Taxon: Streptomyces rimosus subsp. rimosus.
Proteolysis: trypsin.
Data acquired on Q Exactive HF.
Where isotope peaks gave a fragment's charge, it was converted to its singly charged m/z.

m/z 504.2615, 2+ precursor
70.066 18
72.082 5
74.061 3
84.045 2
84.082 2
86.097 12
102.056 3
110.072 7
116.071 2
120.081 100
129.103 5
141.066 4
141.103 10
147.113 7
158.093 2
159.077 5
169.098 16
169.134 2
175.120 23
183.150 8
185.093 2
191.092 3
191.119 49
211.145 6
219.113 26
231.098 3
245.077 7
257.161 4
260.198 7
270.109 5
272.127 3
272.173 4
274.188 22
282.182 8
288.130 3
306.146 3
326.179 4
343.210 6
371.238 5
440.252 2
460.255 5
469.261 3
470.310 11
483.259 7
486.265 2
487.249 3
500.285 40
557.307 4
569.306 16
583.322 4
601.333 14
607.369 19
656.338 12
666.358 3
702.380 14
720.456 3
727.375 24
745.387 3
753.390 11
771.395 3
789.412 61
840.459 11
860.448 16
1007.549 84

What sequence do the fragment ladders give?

The precursor appears at m/z 504.2615 with charge 2+; its neutral mass is 1006.508 Da.

y series, read from the C-terminus, starting from water plus a proton (19.018):
y1 175.120: +156.102 = R
y ion 500.285: +325.165 = a gap (residues unknown)
y ion 601.333: +101.048 = T
y ion 702.380: +101.047 = T
y ion 789.412: +87.032 = S
y ion 860.448: +71.036 = A
Remaining mass between the last y ion and MH+: 147.07 = F

In the b series, reading runs from the N-terminus and begins at a proton (1.007):
b2 219.113: +218.106 = possibly A + F
b3 306.146: +87.033 = S

So far the sequence reads FASTT[gap 325.165]R, with masses in place of the unread parts.

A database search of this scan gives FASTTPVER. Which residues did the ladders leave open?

325.165 = PVE (calculated 325.164)
Whole peptide: calculated 1006.508 Da, measured 1006.508.

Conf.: probable, 95%
Peak identities: y1 +R at 175.12 | y4 +PVE at 500.29 | y5 +T at 601.33 | y6 +T at 702.38 | y7 +S at 789.41 | y8 +A at 860.45 | b2 +FA at 219.11 | b3 +S at 306.15 | y1-NH3 at 158.09 | y4-NH3 at 483.26 | y5-H2O at 583.32 | y7-H2O at 771.40 | a2 at 191.12 | int AS-H2O at 141.07 | int AS at 159.08 | imm. P at 70.07 | imm. V at 72.08 | imm. T at 74.06 | imm. E-H2O at 84.05 | imm. E at 102.06 | imm. F at 120.08